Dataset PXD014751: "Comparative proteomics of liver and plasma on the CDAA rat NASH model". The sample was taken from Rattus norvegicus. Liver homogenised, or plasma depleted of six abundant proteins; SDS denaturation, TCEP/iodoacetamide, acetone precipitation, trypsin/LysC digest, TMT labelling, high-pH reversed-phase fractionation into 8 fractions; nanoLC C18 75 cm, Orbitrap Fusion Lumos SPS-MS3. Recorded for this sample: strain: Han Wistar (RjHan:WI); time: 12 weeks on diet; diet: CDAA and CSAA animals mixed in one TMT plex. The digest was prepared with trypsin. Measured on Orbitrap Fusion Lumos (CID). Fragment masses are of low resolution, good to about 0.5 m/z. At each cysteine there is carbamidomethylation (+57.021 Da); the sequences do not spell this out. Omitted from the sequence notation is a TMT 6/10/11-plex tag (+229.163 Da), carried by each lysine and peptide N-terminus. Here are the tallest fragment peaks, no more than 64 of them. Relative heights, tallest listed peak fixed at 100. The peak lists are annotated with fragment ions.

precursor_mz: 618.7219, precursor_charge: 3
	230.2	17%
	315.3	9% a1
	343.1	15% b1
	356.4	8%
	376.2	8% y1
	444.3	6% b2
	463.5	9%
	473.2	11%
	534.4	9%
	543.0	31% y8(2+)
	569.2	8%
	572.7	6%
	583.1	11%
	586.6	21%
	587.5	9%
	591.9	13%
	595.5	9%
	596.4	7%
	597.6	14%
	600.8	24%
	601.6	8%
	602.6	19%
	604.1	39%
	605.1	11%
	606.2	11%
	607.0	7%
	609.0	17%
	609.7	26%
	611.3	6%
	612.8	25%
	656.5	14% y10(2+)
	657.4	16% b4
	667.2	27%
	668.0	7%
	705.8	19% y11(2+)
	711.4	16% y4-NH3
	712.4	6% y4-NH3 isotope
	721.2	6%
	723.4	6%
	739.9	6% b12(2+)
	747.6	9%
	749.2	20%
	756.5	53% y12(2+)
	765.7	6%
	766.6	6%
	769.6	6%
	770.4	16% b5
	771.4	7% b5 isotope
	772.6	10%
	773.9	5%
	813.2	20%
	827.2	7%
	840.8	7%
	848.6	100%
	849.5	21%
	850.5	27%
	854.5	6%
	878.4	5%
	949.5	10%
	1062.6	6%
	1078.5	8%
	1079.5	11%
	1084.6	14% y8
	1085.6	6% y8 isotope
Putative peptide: ITVNLPASTPVRK (confidence 0.98)
Modified residues: only the fixed ones | Error: -3.5 ppm | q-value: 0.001